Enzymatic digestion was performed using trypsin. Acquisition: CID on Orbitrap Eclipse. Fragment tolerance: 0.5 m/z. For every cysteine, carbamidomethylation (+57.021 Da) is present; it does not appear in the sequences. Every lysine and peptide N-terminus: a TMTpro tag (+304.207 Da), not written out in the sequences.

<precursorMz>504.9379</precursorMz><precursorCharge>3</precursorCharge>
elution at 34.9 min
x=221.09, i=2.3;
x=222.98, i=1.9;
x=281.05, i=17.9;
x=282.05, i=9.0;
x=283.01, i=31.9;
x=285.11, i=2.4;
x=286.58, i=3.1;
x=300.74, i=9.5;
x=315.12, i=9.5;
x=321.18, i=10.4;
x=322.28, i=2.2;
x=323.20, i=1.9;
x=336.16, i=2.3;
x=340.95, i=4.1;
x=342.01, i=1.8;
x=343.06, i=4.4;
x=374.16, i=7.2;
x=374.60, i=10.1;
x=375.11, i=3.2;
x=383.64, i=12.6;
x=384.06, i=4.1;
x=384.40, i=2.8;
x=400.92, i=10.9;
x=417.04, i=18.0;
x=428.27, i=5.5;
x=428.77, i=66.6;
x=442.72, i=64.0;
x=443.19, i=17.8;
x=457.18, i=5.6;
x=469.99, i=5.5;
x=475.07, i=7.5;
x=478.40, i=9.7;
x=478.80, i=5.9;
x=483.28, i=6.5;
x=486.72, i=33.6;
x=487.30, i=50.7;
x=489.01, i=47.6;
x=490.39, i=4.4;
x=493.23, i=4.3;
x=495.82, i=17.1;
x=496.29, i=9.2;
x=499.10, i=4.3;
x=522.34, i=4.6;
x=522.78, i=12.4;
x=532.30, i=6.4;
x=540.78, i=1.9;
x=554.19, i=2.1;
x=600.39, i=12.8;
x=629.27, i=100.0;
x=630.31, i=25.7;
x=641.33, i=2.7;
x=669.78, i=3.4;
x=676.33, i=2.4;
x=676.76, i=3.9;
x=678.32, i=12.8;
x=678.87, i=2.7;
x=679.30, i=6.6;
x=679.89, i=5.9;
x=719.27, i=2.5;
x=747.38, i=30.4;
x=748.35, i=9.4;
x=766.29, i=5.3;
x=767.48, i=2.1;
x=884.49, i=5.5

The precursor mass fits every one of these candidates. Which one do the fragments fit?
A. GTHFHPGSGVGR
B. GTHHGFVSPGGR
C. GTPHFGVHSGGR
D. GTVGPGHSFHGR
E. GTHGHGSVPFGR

Choose A, GTHFHPGSGVGR. The counts of b and y ions that match are 15 for A, 7 for B, 2 for C, 3 for D and 8 for E.

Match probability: 0.99
Assigned peaks: b3++ 300.74, y7++ 315.12, b4++ or y8-H2O++ 374.60, y8++ 383.64, b5++ 442.72, y6+ 532.30, b3+ 600.39, y7+ 629.27, y7+ 13C 630.31, b10++ 641.33, b11++ 669.78, b4+ 747.38, b4+ 13C 748.35, y8+ 766.29, y8+ 13C 767.48, b5+ 884.49